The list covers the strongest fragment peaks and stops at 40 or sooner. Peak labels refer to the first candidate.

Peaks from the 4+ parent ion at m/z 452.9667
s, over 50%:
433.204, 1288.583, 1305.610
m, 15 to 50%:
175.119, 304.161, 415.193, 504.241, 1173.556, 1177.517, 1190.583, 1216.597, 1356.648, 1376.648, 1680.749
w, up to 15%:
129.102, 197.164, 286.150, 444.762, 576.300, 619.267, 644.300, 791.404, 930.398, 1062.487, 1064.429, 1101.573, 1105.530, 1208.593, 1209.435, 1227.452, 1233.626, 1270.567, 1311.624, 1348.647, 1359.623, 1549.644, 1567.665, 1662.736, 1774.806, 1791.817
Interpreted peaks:
y1: 175.119
y2-H2O: 286.150
y2: 304.161
y3-H2O: 415.193
y3: 433.204
y4: 504.241
y5: 619.267
b11-H2O^2: 644.300
b10-NH3: 1173.556
b10: 1190.583
y10-H2O: 1209.435
y10: 1227.452
b11-NH3: 1288.583
b11: 1305.610
a12: 1348.647
b12-NH3: 1359.623
b12: 1376.648
y13-H2O: 1549.644
y13: 1567.665
y14-H2O: 1662.736
y14: 1680.749
Possible sequences:
* KIQVLQQQADDAEER, carrying a calcium ion in place of two protons (+37.947 Da) at an undetermined site	90%
Observed mass: 1807.838 Da

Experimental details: The sample material stems from Homo sapiens. Experimental condition: strain: Jurkat T cells with Raji B cells; material: cell lysate; extract: Strep-Tactin affinity purification of PD-1 complexes. Proteolysis was carried out with trypsin. Mass spectrometer: Orbitrap Fusion Lumos. Fragment peaks have been charge-reduced to 1+ wherever their charge could be determined.